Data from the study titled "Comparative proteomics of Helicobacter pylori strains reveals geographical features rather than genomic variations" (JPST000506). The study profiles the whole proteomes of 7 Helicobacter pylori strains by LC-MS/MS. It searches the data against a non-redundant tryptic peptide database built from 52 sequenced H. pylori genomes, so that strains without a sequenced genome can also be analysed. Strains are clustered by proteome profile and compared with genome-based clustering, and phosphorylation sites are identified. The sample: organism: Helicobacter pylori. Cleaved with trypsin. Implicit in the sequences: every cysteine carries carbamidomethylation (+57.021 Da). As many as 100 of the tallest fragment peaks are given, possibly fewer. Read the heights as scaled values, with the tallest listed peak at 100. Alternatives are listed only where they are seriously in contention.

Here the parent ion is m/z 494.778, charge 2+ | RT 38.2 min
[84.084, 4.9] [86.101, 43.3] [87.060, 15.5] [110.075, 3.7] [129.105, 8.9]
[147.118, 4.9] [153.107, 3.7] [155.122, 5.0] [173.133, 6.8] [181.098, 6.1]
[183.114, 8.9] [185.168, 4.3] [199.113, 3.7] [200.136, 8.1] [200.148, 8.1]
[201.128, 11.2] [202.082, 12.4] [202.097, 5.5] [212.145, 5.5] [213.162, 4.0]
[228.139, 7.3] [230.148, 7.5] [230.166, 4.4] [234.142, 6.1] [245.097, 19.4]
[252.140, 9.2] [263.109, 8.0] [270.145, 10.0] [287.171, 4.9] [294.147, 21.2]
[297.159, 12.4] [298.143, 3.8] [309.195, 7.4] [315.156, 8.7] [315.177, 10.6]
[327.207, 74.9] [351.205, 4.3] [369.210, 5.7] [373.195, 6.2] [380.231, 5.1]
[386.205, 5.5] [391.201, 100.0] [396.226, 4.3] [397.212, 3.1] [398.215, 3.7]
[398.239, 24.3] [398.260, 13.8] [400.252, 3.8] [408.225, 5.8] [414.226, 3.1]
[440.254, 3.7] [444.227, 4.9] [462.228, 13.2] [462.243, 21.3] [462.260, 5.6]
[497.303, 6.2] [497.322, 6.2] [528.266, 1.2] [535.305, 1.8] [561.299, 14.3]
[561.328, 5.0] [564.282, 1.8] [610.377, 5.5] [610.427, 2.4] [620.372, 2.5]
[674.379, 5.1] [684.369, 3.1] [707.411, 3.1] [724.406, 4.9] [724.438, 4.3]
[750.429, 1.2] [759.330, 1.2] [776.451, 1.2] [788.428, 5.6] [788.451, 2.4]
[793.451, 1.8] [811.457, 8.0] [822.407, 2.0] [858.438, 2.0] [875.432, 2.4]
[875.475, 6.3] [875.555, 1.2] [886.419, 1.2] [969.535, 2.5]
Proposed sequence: LSNLVAPM(+15.99)K
Match probability: 0.99
Modified residues: oxidation on M8
Elemental formula: C43H77N11O13S
Calculated monoisotopic mass: 987.5423 Da
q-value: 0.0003
Taxon: Helicobacter pylori
Stretches of unproven order: M8-K9
Fragment annotation: 183.114 [b2-H2O]; 230.148 [y2-CH4SO]; 287.171 [a3]; 294.147 [y2]; 297.159 [b3-H2O]; 298.143 [b3-NH3]; 386.205 [y7-NH3 2+]; 391.201 [y3]; 398.239 [y4-CH4SO]; 444.227 [y4-H2O]; 462.243 [y4]; 497.303 [y5-CH4SO]; 561.299 [y5]; 674.379 [y6]; 788.428 [y7]; 858.438 [y8-NH3]; 875.475 [y8]